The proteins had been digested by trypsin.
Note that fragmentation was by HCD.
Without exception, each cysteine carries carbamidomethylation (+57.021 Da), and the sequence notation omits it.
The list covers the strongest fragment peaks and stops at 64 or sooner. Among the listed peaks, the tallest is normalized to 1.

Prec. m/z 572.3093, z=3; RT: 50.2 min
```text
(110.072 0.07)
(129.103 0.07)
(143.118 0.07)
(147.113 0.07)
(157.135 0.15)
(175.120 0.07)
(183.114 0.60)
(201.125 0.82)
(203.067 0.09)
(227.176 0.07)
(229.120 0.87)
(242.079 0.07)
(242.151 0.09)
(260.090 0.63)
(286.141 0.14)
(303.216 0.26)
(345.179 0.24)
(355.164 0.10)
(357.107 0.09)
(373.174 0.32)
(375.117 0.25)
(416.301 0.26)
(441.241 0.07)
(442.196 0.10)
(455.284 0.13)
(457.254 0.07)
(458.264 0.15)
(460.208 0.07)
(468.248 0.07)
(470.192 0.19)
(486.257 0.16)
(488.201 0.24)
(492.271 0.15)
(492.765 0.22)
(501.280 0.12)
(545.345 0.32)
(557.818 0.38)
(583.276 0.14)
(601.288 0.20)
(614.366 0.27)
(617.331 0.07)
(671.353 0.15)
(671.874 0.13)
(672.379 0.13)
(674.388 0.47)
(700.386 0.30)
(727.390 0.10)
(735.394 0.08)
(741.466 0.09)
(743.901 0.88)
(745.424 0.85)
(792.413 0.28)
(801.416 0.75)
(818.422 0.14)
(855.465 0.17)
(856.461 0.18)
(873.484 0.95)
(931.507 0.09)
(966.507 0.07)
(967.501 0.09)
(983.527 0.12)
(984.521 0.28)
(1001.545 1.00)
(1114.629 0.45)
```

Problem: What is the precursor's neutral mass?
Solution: M = (m/z − 1.00728) × 3 = 1713.906 Da.

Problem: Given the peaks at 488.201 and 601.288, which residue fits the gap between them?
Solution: They sit 113.087 apart, and that matches leucine or isoleucine (L/I) (residue mass 113.084).

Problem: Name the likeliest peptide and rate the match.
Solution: LDSGDLLQQAQ(deam)EIRK [almost certain]

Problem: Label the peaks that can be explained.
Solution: 1001.545 -> y8; 873.484 -> y7; 743.901 -> y13^2; 229.120 -> b2; 745.424 -> y6; 201.125 -> a2; 801.416 -> y14^2; 260.090 -> internal-DSG; 674.388 -> y5; 1114.629 -> y9; 557.818 -> y9^2; 545.345 -> y4; 373.174 -> b4; 700.386 -> y12^2; 792.413 -> y14-H2O^2; 984.521 -> y8-NH3; 614.366 -> y10^2; 303.216 -> y2; 416.301 -> y3; 375.117 -> internal-DSGD; 488.201 -> b5; 345.179 -> a4; 492.765 -> y8-NH3^2; 601.288 -> b6; 470.192 -> b5-H2O; 856.461 -> y7-NH3; 492.271 -> y8-H2O^2; 286.141 -> internal-GDL; 583.276 -> b6-H2O; 672.379 -> y11^2+i; 671.874 -> y11^2; 983.527 -> y8-H2O; 501.280 -> y8^2; 355.164 -> b4-H2O; 203.067 -> internal-DS; 242.151 -> internal-LQ; 735.394 -> y13-NH3^2; 460.208 -> a5; 129.103 -> y1-H2O; 242.079 -> internal-DSG-H2O; 147.113 -> y1; 227.176 -> internal-LL

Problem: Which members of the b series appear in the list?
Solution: b2, b4, b5 and b6.